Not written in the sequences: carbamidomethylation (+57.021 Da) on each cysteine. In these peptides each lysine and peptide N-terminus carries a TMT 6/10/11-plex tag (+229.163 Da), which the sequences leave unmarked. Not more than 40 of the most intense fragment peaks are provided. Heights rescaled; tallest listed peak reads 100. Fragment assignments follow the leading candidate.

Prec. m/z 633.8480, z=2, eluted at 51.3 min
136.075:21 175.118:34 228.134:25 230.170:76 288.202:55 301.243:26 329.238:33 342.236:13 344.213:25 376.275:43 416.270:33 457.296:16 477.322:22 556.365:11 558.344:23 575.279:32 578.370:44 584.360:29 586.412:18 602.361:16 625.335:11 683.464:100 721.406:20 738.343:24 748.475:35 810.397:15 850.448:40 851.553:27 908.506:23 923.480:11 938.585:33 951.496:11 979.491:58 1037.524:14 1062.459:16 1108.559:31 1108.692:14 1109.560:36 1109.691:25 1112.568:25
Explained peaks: 175.118 = y1 | 288.202 = y2 | 810.397 = y6 | 923.480 = y7 | 344.213 = b1 | 457.296 = b2 | 558.344 = b3 | 721.406 = b4 | 850.448 = b5 | 979.491 = b6 | 951.496 = a6 | 625.335 = precursor-NH3++ | 136.075 = immonium Y | 230.170 = tag ion
Top candidate: NITYEELR
Conf.: 99%
PTMs: only the fixed ones
Mass error: -0.3 ppm
Matched intensity: 36%
Bond coverage: 7 of 7
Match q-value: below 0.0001
Source protein: OCIA domain-containing protein 1 (OCIAD1, A0ABI7W5U7)
Organism: Felis catus
Observed mass: 1265.681 Da

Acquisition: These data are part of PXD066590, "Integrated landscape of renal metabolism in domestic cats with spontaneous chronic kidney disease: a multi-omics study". Taxon: Felis catus. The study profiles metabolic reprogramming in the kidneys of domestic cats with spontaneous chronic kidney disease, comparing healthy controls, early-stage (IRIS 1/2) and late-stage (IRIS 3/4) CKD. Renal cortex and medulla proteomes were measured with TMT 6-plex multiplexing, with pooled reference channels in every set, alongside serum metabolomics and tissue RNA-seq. Conditions of this sample: material: kidney cortex. Proteins were subjected to digestion with trypsin. Data acquired on Orbitrap Fusion Lumos.